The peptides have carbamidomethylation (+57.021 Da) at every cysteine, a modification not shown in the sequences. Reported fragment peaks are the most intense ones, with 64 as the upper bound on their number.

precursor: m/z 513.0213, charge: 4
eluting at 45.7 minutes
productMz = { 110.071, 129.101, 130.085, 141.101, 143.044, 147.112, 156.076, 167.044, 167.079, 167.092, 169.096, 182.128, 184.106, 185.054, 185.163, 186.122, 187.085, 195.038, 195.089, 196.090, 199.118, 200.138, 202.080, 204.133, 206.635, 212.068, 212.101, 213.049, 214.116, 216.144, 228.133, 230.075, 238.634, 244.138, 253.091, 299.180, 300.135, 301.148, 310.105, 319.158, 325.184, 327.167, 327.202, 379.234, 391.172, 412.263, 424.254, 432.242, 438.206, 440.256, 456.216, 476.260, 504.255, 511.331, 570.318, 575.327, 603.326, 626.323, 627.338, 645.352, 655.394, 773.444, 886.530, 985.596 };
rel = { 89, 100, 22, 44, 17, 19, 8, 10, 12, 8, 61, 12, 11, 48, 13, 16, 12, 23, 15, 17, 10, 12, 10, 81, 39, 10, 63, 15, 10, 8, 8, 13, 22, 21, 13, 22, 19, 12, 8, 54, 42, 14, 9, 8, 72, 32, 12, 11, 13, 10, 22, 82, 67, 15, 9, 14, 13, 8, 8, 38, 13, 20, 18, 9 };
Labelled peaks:
110.071	imm(H)
129.101	y1-H2O
130.085	y1-NH3
147.112	y1
186.122	y2-H2O
187.085	b3-H2O^2
196.090	b3^2
204.133	y2
216.144	a2
244.138	b2
300.135	internal PAM
301.148	y3-H2O
319.158	y3
391.172	b3
438.206	y4-H2O
440.256	b4-CH4SO
456.216	y4
476.260	a4
504.255	b4
575.327	a5
603.326	b5
626.323	y6
Call: RSM(+15.99)IVPAMLGHTIAVHN(+0.98)GK
Certainty: 99%
Modifications: oxidation on M3 and deamidation on N17
Molecular formula: C88H149N27O25S2
Calculated monoisotopic mass: 2048.0659 Da
Backbone bonds with an ion: 9 of 18
Source protein: Small ribosomal subunit protein uS19 (rpsS, Q9L0D6)
Organism: Streptomyces coelicolor

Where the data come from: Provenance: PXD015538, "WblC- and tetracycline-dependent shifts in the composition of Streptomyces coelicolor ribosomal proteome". The sample was sourced from Streptomyces coelicolor A3(2). Sample details: strain: A3(2); material: 70S ribosome fraction; genotype: wild type; treatment: untreated. Proteins were subjected to digestion with trypsin. Instrument used: Q Exactive. Fragmentation used: HCD.